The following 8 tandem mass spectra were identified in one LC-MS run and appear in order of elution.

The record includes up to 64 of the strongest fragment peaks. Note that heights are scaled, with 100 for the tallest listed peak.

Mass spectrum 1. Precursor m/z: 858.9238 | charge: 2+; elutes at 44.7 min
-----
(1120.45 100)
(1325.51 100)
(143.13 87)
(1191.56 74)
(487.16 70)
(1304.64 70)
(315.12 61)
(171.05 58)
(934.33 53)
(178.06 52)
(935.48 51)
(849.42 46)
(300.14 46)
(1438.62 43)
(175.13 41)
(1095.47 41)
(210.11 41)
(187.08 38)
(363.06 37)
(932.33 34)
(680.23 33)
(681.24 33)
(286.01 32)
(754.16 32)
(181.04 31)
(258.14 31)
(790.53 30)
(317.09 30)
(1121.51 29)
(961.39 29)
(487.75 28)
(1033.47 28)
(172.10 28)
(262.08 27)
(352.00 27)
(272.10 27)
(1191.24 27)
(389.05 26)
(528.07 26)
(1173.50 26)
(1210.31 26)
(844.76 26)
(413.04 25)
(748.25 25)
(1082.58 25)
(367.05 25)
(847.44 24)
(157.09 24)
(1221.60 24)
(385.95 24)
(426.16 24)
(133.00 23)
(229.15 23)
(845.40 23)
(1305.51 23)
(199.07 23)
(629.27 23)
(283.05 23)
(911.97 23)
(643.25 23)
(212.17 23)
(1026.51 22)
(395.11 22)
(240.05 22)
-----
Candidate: EGLILASTSGEGDQSPR
Match confidence: 0.99
Lower-ranked matches: none close
Error: +0.3 ppm
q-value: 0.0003
Measured neutral mass: 1715.833 Da
Interpreted peaks: 157.09 -> y_1-H2O; 175.13 -> y_1; 187.08 -> b_2; 272.10 -> y_2 or a_3; 300.14 -> b_3; 395.11 -> b_4-H2O; 487.16 -> y_4; 845.40 -> y_8; 849.42 -> precursor-H2O^2+; 932.33 -> y_9; 1033.47 -> y_10; 1120.45 -> y_11; 1121.51 -> y_11 M+1; 1173.50 -> y_12-H2O; 1191.56 -> y_12; 1304.64 -> y_13; 1305.51 -> y_13 M+1

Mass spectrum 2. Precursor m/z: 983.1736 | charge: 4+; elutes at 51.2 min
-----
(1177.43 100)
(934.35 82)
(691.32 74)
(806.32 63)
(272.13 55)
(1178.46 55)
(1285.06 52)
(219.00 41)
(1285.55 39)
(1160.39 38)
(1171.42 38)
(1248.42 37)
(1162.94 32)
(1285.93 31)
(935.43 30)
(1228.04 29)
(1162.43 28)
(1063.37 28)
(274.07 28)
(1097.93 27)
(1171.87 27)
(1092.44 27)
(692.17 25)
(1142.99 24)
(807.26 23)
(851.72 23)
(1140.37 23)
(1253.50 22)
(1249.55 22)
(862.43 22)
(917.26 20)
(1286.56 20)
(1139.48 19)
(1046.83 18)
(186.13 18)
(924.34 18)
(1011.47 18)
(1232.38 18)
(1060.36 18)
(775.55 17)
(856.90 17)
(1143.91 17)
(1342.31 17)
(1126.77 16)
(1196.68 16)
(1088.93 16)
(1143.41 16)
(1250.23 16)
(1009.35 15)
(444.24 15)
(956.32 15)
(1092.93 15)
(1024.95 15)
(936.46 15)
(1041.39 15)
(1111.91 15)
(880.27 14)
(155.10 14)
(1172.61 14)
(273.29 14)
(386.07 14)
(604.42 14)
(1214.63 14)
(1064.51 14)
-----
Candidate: M[Oxidation]VQEQC[Carbamidomethyl]C[Carbamidomethyl]HNQLEELHC[Carbamidomethyl]ATGINLANEQDSC[Carbamidomethyl]TAPR
Match confidence: 0.95
Lower-ranked matches: none close
Error: -0.1 ppm
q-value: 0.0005
Measured neutral mass: 3928.665 Da
Interpreted peaks: 219.00 -> a_2; 272.13 -> y_2; 444.24 -> y_4; 691.32 -> y_6; 692.17 -> y_6 M+1; 806.32 -> y_7; 807.26 -> y_7 M+1; 924.34 -> a_7; 934.35 -> y_8; 935.43 -> y_8 M+1; 1046.83 -> y_27^3+; 1063.37 -> y_9; 1064.51 -> y_9 M+1; 1092.44 -> b_17^2+; 1142.99 -> b_18^2+ or y_29^3+; 1160.39 -> y_10-NH3; 1162.43 -> b_19-H2O^2+; 1171.42 -> b_19^2+; 1177.43 -> y_10; 1178.46 -> y_10 M+1; 1196.68 -> b_30^3+; 1228.04 -> b_20^2+; 1248.42 -> y_11; 1249.55 -> y_11 M+1; 1285.06 -> b_21^2+

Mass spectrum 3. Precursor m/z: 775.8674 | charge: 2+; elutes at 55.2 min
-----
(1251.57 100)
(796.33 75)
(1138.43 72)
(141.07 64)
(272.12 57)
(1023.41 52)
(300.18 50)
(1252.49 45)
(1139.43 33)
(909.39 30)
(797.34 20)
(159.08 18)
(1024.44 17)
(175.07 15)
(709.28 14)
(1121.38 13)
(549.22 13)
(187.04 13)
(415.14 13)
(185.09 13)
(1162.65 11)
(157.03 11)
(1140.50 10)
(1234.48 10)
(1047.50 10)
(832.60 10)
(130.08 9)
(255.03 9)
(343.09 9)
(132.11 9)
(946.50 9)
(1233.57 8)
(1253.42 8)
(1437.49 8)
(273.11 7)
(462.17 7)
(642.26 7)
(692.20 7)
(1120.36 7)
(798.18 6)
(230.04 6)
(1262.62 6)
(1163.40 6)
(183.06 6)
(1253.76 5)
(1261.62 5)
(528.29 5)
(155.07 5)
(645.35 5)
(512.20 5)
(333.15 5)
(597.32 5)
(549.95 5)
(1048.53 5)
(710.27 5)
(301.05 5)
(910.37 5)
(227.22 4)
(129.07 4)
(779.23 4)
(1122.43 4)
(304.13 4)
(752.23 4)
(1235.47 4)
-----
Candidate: IWLDNLSC[Carbamidomethyl]SGTER
Match confidence: 0.99
Lower-ranked matches: none close
Error: +0.5 ppm
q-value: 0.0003
Measured neutral mass: 1549.720 Da
Interpreted peaks: 157.03 -> y_1-H2O; 159.08 -> imm. W; 175.07 -> y_1; 272.12 -> a_2; 300.18 -> b_2; 304.13 -> y_2; 462.17 -> y_4; 512.20 -> y_9^2+; 528.29 -> b_4; 549.22 -> y_5; 642.26 -> b_5; 692.20 -> y_6-NH3; 709.28 -> y_6; 710.27 -> y_6 M+1; 779.23 -> y_7-NH3; 796.33 -> y_7; 797.34 -> y_7 M+1; 909.39 -> y_8; 910.37 -> y_8 M+1; 1023.41 -> y_9; 1024.44 -> y_9 M+1; 1120.36 -> y_10-H2O; 1121.38 -> y_10-NH3; 1122.43 -> y_10-NH3 M+1; 1138.43 -> y_10; 1139.43 -> y_10 M+1; 1233.57 -> y_11-H2O; 1234.48 -> y_11-NH3; 1235.47 -> y_11-NH3 M+1; 1251.57 -> y_11; 1252.49 -> y_11 M+1; 1437.49 -> y_12

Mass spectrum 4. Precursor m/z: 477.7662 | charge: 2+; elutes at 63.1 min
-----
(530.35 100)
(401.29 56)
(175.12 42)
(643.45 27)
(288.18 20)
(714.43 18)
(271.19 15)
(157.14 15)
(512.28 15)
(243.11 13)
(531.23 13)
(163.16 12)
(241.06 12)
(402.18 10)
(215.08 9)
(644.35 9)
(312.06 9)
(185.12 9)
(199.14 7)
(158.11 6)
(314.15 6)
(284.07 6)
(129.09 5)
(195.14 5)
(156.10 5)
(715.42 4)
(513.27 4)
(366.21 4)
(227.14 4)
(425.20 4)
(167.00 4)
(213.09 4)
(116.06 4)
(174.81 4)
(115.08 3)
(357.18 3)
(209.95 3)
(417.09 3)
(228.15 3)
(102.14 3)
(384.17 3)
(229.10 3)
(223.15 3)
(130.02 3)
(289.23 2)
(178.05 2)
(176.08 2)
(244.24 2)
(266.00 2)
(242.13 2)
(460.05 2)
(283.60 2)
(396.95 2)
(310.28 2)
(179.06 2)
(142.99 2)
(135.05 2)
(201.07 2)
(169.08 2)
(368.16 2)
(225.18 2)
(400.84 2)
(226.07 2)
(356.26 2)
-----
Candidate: [Gln->pyro-Glu]-QEALELIR
Match confidence: 0.99
Lower-ranked matches: none close
Error: -0.4 ppm
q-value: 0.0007
Measured neutral mass: 953.518 Da
Interpreted peaks: 157.14 -> y_1-H2O; 175.12 -> y_1; 213.09 -> a_2; 223.15 -> b_2-H2O; 241.06 -> b_2; 271.19 -> y_2-NH3; 284.07 -> a_3; 288.18 -> y_2; 312.06 -> b_3; 401.29 -> y_3; 402.18 -> y_3 M+1; 425.20 -> b_4; 512.28 -> y_4-H2O; 530.35 -> y_4; 531.23 -> y_4 M+1; 643.45 -> y_5; 644.35 -> y_5 M+1; 714.43 -> y_6; 715.42 -> y_6 M+1

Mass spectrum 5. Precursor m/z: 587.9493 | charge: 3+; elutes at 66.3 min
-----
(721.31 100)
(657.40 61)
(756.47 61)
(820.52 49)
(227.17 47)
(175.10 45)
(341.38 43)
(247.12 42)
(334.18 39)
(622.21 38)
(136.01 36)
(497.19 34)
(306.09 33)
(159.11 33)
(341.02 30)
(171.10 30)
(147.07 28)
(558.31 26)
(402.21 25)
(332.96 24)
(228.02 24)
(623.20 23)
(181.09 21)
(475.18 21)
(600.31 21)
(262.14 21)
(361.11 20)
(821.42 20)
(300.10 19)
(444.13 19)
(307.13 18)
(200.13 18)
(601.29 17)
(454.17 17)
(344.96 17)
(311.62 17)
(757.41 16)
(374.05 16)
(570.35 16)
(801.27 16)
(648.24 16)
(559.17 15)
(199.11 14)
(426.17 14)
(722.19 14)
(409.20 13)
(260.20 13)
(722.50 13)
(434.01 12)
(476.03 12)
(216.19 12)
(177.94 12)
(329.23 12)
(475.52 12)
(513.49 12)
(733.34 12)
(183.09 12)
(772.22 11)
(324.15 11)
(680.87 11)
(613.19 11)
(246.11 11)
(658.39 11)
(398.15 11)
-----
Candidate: FWYC[Carbamidomethyl]DGIVVM[Oxidation]NTLK
Match confidence: 0.99
Lower-ranked matches: none close
Error: -0.3 ppm
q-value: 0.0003
Measured neutral mass: 1760.826 Da
Interpreted peaks: 136.01 -> imm. Y; 147.07 -> y_1; 159.11 -> imm. W; 260.20 -> y_2; 306.09 -> a_2; 334.18 -> b_2; 361.11 -> y_3; 475.18 -> y_4; 497.19 -> b_3; 622.21 -> y_5; 657.40 -> b_4; 658.39 -> b_4 M+1; 721.31 -> y_6; 722.19 -> y_6 M+1; 772.22 -> b_5; 820.52 -> y_7; 821.42 -> y_7 M+1

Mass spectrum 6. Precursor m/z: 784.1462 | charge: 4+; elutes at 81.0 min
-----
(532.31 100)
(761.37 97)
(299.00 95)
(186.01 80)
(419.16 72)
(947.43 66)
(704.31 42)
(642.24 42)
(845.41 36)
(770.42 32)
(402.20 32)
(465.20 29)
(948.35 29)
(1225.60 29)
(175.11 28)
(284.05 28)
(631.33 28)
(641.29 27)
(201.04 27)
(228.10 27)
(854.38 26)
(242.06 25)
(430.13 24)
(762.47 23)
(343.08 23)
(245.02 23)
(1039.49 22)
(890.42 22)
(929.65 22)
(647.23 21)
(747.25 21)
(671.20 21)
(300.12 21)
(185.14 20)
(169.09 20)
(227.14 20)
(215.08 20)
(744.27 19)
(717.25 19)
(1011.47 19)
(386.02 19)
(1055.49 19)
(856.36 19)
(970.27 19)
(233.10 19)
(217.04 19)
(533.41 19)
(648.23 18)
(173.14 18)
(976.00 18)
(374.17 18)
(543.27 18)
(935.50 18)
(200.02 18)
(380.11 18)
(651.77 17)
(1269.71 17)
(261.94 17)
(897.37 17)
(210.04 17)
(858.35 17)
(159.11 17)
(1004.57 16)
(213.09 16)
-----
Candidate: ANLLSPFGKNPELQVDFGTGTGEGGDIPFR
Match confidence: 0.90
Lower-ranked matches: none close
Error: +1.3 ppm
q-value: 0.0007
Measured neutral mass: 3132.556 Da
Interpreted peaks: 175.11 -> y_1; 186.01 -> b_2; 210.04 -> y_3^2+; 299.00 -> b_3; 402.20 -> y_3-NH3; 419.16 -> y_3; 532.31 -> y_4; 533.41 -> y_4 M+1; 647.23 -> y_5; 704.31 -> y_6; 761.37 -> y_7; 762.47 -> y_7 M+1; 890.42 -> y_8; 947.43 -> y_9; 948.35 -> y_9 M+1; 1269.71 -> y_24^2+

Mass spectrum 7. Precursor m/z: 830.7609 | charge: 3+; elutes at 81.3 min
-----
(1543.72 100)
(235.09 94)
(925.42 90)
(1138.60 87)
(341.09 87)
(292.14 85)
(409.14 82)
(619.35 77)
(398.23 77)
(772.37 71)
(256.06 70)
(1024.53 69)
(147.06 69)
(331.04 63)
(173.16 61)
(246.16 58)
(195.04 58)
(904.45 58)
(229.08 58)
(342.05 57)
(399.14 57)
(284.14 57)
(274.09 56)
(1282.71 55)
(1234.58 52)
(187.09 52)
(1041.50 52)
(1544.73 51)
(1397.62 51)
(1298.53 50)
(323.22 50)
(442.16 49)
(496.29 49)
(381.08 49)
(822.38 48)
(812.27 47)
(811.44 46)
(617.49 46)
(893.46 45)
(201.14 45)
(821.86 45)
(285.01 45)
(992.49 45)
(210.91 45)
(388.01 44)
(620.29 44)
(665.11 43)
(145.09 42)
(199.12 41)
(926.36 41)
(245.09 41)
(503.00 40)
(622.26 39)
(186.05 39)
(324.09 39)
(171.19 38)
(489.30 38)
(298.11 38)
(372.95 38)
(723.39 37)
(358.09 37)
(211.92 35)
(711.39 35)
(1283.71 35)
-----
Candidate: GSEGLGFSIVGGFGSPHGDLPIYVK
Match confidence: 0.99
Lower-ranked matches: none close
Error: +0.7 ppm
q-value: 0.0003
Measured neutral mass: 2489.261 Da
Interpreted peaks: 145.09 -> b_2; 147.06 -> y_1; 246.16 -> y_2; 256.06 -> b_3-H2O; 274.09 -> b_3; 331.04 -> b_4; 409.14 -> y_3; 619.35 -> y_5; 772.37 -> y_15^2+; 821.86 -> y_16^2+; 904.45 -> y_8; 1024.53 -> y_20^2+ or y_9-NH3; 1041.50 -> y_9; 1138.60 -> y_10; 1282.71 -> y_12; 1283.71 -> y_12 M+1; 1543.72 -> y_15; 1544.73 -> y_15 M+1

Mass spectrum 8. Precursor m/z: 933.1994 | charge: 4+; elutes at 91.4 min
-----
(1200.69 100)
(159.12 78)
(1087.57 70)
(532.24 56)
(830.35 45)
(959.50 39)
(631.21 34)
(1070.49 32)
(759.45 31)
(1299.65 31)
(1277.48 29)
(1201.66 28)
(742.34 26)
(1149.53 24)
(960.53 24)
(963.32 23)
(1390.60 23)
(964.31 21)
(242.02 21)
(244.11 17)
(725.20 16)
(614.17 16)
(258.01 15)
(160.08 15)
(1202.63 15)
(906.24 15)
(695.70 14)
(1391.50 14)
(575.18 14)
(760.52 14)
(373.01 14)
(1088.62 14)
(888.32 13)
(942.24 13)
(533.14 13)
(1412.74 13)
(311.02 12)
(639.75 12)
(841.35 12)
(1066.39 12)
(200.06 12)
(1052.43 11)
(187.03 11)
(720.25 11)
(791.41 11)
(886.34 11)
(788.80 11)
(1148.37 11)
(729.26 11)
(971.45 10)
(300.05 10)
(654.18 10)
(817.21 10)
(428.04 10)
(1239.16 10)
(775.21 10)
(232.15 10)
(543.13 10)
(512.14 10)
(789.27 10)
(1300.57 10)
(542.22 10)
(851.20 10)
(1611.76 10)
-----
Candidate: APGNYC[Carbamidomethyl]QDGWQLWIQDGEAQLVIQEAQVTQAGR
Match confidence: 0.98
Lower-ranked matches: none close
Error: +1.2 ppm
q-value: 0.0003
Measured neutral mass: 3728.768 Da
Interpreted peaks: 159.12 -> imm. W; 232.15 -> y_2; 532.24 -> y_5; 533.14 -> y_5 M+1; 631.21 -> y_6; 742.34 -> y_7-NH3; 759.45 -> y_7; 760.52 -> y_7 M+1; 791.41 -> b_7; 830.35 -> y_8; 888.32 -> b_8-H2O; 906.24 -> b_8; 959.50 -> y_9; 960.53 -> y_9 M+1; 963.32 -> b_9; 1070.49 -> y_10-NH3; 1087.57 -> y_10; 1088.62 -> y_10 M+1; 1149.53 -> b_10; 1200.69 -> y_11; 1201.66 -> y_11 M+1; 1277.48 -> b_11; 1299.65 -> y_12; 1300.57 -> y_12 M+1; 1390.60 -> b_12; 1391.50 -> b_12 M+1; 1412.74 -> y_13; 1611.76 -> y_15

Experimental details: Enzyme: trypsin. Fragmented by HCD. Low-resolution MS/MS; allow 0.5 m/z on fragment masses.